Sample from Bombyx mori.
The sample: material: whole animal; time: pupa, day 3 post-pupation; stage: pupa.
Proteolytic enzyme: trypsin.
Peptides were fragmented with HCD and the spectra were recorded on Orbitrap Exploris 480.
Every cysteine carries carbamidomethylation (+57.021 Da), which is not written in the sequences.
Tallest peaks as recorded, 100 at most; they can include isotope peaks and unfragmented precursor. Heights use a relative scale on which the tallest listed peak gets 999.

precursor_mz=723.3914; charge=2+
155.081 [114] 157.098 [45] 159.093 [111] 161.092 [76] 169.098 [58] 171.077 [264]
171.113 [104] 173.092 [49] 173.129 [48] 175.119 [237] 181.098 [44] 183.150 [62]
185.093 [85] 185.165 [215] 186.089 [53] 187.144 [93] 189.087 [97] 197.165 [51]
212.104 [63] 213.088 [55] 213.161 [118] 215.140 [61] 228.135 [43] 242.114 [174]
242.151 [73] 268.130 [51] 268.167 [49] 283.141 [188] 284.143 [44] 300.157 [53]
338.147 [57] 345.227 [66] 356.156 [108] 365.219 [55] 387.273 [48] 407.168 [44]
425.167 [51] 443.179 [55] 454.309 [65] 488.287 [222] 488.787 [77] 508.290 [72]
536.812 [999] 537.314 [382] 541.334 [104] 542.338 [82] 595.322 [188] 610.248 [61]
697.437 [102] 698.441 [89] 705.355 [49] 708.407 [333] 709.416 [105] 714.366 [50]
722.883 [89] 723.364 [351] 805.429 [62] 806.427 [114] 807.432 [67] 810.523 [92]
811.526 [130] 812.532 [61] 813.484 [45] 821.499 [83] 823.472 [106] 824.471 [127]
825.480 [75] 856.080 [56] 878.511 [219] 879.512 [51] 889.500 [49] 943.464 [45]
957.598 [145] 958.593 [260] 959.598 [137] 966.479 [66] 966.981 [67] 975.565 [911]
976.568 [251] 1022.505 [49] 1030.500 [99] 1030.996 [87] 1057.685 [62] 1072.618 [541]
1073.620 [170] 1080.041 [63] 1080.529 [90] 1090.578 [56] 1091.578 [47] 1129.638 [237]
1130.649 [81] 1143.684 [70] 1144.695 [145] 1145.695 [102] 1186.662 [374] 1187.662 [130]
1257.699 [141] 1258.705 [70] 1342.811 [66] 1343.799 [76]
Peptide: STAGGPPGILSYGLR
Assignment confidence: 0.99
Alternatives: none found
Mods: none
Formula: C64H104N18O20
Precursor error: +0.6 ppm
Explained intensity: 58%
Bonds covered: 12 of 14
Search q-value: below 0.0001
Interpreted peaks: 155.081: int. GP | 161.092: a2 | 171.077: b2-H2O | 171.113: int. GI | 173.092: int. TA | 175.119: y1 | 186.089: int. AGG | 189.087: b2 | 212.104: int. GGP | 242.114: b3-H2O | 268.167: int. PGI | 283.141: int. AGGP | 284.143: int. AGGP isotope | 345.227: y3 | 356.156: b5-H2O | 365.219: int. PPGI | 488.287: y9++ | 488.787: y9++ isotope | 508.290: y4 | 536.812: y10++ | 537.314: y10++ isotope | 595.322: y5 | 708.407: y6 | 709.416: y6 isotope | 821.499: y7 | 878.511: y8 | 879.512: y8 isotope | 975.565: y9 | 976.568: y9 isotope | 1072.618: y10 | 1073.620: y10 isotope | 1129.638: y11 | 1130.649: y11 isotope | 1186.662: y12 | 1187.662: y12 isotope | 1257.699: y13 | 1258.705: y13 isotope